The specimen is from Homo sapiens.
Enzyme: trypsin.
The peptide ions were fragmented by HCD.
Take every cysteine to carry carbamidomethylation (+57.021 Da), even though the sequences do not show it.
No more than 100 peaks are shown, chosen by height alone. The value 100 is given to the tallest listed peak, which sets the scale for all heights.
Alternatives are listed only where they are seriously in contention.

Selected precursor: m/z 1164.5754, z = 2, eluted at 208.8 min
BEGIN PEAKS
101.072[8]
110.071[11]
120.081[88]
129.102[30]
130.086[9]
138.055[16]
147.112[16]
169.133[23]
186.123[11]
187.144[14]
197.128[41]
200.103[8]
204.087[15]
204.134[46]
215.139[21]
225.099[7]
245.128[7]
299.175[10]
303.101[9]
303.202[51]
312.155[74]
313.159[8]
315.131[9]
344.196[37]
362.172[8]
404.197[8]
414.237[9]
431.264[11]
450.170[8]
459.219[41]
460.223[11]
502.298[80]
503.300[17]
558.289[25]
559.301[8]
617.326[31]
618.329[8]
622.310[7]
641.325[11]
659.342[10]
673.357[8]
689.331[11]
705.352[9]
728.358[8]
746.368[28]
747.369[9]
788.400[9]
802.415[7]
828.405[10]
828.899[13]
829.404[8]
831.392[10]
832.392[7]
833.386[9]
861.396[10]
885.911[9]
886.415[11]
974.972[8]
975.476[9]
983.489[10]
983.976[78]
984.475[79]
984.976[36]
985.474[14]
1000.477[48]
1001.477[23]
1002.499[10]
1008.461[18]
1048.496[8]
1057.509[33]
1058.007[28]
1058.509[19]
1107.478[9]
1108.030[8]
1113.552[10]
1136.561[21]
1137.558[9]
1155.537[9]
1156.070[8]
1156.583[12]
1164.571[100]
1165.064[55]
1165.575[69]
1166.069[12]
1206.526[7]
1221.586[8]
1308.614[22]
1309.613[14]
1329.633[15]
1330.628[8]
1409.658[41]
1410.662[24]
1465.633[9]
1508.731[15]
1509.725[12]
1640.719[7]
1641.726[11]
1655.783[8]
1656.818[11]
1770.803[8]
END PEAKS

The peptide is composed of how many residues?
21 residues.

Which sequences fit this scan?
ITFPVDFVTGDKFDEN[Deamidated]AQVGK (99%)

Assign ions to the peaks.
- 101.072: Imm-Q
- 120.081: Imm-F
- 129.102: y1-H2O
- 130.086: y1-NH3
- 147.112: y1
- 186.123: y2-H2O
- 187.144: a2
- 197.128: b2-H2O
- 200.103: internal AQ
- 204.134: y2
- 215.139: b2
- 245.128: internal FP
- 303.202: y3
- 312.155: internal PVD
- 313.159: internal PVD+i
- 315.131: internal N[Deamidated]AQ
- 344.196: b3-H2O
- 362.172: internal VDF
- 414.237: y4-NH3
- 431.264: y4
- 502.298: y5
- 503.300: y5+i
- 558.289: internal PVDFV
- 617.326: y6
- 618.329: y6+i
- 659.342: internal PVDFVT
- 673.357: b6
- 728.358: y7-H2O
- 746.368: y7
- 747.369: y7+i
- 802.415: b7-H2O
- 828.405: y15²⁺
- 828.899: y15²⁺+i
- 829.404: y15²⁺+2i
- 861.396: y8
- 885.911: y16²⁺
- 886.415: y16²⁺+i
- 974.972: y18-H2O²⁺
- 975.476: y18-H2O²⁺+i
- 983.976: y18²⁺
- 984.475: y18²⁺+i
- 984.976: y18²⁺+2i
- 985.474: y18²⁺+3i
- 1008.461: y9
- 1048.496: y19-H2O²⁺
- 1057.509: y19²⁺
- 1058.007: y19²⁺+i
- 1058.509: y19²⁺+2i
- 1108.030: y20²⁺
- 1136.561: y10
- 1137.558: y10+i
- 1156.070: prec-NH3²⁺
- 1164.571: prec²⁺
- 1165.064: prec²⁺+i
- 1165.575: prec²⁺+2i
- 1166.069: prec²⁺+3i
- 1308.614: y12
- 1309.613: y12+i
- 1409.658: y13
- 1410.662: y13+i
- 1508.731: y14
- 1509.725: y14+i
- 1655.783: y15
- 1770.803: y16